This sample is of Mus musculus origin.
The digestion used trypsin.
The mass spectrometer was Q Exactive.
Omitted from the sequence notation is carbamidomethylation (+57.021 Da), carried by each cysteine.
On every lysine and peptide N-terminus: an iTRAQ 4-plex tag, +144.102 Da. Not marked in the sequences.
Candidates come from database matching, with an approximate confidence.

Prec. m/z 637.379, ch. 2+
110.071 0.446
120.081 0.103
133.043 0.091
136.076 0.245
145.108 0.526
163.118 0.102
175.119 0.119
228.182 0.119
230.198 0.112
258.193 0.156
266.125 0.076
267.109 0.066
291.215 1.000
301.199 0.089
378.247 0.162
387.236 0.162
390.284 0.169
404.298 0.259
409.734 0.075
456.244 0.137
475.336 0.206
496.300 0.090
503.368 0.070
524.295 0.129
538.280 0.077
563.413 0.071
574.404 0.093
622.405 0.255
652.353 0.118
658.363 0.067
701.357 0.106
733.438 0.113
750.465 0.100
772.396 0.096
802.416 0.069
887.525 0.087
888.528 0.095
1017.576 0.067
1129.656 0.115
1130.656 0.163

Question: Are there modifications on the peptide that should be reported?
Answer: The answer is no.

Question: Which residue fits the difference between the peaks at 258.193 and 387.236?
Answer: Delta = 129.043; match: glutamate (E) (residue mass 129.043).

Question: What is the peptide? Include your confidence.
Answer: LEHQFALK
Match confidence: 99%
Next best: n/a

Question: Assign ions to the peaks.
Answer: 291.215 is y1, 404.298 is y2, 475.336 is y3, 622.405 is y4, 750.465 is y5, 887.525 is y6, 258.193 is b1, 387.236 is b2, 524.295 is b3, 652.353 is b4, 733.438 is y5-NH3, 230.198 is a1, 496.300 is a3, 266.125 is int. HQ, 267.109 is int. EH, 110.071 is imm. H, 120.081 is imm. F, 145.108 is tag ion, 888.528 is y6 iso1

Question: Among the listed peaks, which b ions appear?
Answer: b1, b2, b3 and b4.